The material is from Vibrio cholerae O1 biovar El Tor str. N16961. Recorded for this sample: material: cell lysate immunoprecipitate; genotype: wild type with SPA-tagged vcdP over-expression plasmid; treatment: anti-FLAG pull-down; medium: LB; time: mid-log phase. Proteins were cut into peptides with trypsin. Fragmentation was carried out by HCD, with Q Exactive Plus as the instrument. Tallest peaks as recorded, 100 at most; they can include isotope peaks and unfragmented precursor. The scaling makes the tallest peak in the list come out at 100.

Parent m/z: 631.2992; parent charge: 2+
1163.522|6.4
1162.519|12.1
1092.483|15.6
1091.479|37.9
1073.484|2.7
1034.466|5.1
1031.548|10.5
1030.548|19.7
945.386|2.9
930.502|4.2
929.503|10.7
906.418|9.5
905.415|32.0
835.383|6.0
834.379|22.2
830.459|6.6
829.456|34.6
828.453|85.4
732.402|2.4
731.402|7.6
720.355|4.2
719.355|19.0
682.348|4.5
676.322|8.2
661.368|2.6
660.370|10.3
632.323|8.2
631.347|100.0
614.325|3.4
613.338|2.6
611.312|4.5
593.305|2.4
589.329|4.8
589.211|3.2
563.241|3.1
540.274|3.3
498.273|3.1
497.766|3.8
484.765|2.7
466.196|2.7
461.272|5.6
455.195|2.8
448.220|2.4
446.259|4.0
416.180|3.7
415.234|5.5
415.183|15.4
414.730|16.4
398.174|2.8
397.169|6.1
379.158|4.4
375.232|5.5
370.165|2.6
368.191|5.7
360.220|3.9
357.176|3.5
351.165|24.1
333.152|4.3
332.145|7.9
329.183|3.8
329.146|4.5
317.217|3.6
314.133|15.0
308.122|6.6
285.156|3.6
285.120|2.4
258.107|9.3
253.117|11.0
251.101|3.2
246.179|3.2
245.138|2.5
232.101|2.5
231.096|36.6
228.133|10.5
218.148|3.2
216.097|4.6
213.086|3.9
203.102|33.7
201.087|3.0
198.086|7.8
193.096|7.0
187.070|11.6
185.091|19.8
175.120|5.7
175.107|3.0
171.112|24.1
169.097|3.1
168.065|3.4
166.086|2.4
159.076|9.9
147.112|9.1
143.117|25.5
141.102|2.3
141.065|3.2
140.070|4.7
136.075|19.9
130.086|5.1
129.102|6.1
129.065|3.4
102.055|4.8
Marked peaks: y(1) +K 147.112 | y(2) +V 246.179 | y(3) +A 317.217 | y(4) +E 446.259 | y(7) +SGE 719.355 | y(8) +D 834.379 | y(9) +A 905.415 | y(10) +E 1034.466 | y(11) +G 1091.479 | y(12) +A 1162.519 | b(2) +VA 171.112 | b(3) +G 228.133 | b(4) +E 357.176 | y(1)-H2O 129.102 | y(1)-NH3 130.086 | a(2) 143.117 | internal AGE 258.107 | internal AGEA 329.146 | imm E 102.055 | y(7) isotope 720.355 | y(8) isotope 835.383 | y(9) isotope 906.418 | y(11) isotope 1092.483 | y(12) isotope 1163.522
Best match: VAGEADSGEEAVK
Match confidence: 0.99
Chemical formula: C51H84N14O23
Calculated monoisotopic mass: 1260.5834 Da
Mass error: +0.4 ppm
Backbone bonds with an ion: 10 of 12
Source protein: Transcriptional regulator, LuxR family (VC_1213, Q9KSP3)
Stretches of unproven order: S7-E9